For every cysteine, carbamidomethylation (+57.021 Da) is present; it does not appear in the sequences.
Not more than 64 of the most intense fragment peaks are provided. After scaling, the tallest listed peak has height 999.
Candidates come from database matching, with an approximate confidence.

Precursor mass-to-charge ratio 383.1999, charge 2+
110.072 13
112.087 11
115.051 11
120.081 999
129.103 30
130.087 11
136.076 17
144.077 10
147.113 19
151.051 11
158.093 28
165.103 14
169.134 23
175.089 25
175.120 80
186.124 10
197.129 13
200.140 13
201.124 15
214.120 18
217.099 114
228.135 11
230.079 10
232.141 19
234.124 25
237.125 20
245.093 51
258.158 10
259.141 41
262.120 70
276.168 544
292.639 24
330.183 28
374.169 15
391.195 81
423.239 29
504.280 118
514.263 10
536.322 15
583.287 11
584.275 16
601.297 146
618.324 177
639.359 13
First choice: GGDLFTR, confident
Elemental formula: C33H52N10O11
Theoretical neutral mass: 764.3817 Da
Precursor mass error: +4.6 ppm
Intensity explained: 60%
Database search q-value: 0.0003
Residues the ladder does not order: none
Fragment matches: F immonium 120.081 | y2 276.168 | y1 175.120 | y2-NH3 259.141 | y3 423.239 | y1-NH3 158.093 | y4 536.322 | R-NH3 immonium 112.087 | b2 115.051 | b3 230.079 | y2-H2O 258.158

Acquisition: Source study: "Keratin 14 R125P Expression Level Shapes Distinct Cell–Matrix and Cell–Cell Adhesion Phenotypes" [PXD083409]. Species: Homo sapiens. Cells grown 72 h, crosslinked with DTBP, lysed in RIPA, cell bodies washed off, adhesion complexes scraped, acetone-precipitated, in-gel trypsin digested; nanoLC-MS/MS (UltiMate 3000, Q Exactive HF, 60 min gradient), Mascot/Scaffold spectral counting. Sample conditions: material: integrin adhesion complexes from keratinocytes; time: 72 h culture; extract: DTBP-crosslinked integrin adhesion complex isolation, in-gel trypsin digestion. Proteolysis was carried out with trypsin. MS instrument: Q Exactive HF.